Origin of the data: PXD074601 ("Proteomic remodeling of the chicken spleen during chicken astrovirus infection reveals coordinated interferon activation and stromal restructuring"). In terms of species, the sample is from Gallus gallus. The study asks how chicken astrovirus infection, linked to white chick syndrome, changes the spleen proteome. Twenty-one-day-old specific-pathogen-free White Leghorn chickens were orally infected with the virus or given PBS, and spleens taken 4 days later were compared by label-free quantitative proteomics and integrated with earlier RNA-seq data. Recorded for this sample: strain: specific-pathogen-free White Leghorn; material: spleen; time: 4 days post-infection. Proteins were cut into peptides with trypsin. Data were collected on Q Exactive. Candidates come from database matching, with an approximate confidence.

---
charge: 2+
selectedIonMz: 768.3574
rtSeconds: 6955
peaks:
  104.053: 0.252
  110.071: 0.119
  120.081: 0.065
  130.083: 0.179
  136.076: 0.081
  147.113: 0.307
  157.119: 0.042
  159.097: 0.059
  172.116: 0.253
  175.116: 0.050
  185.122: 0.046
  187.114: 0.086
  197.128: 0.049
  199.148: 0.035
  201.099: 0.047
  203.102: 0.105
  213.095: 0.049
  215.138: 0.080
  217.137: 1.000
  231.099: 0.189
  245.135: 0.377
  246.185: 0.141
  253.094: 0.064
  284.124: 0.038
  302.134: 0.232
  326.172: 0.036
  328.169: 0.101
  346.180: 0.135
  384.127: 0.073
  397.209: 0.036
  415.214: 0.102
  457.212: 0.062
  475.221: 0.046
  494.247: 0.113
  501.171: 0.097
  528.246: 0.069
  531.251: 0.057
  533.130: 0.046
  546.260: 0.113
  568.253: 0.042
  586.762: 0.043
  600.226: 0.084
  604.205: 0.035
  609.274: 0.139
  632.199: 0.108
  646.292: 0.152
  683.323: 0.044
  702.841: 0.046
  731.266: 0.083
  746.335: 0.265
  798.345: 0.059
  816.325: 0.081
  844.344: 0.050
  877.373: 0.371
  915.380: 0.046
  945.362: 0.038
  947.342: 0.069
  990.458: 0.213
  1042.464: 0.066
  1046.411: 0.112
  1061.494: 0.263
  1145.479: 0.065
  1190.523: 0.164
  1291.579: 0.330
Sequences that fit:
#1 MLTEAIMHDC[Methylthio]VVK, near certain, 99%
Modifications: methylthio (MMTS) blocking on C10; Monoisotopic mass: 1534.7016 Da; Matched intensity: 72%
Labelled peaks:
mz,ion
104.053,imm(M)
110.071,imm(H)
147.113,y1
197.128,int LT-H2O
203.102,int TE-CO
215.138,int LT
217.137,a2
231.099,int TE
245.135,b2
246.185,y2
253.094,int HD
284.124,int TEA-H2O
302.134,int TEA
328.169,b3-H2O
346.180,b3
457.212,b4-H2O
475.221,b4
494.247,y4
528.246,b5-H2O
531.251,y9 2+
533.130,int MHDC[Methylthio]
546.260,b5
586.762,y10-H2O 2+
609.274,y5
646.292,y11 2+
702.841,y12 2+
746.335,y6
877.373,y7
990.458,y8
1042.464,b9
1061.494,y9
1190.523,y10
1291.579,y11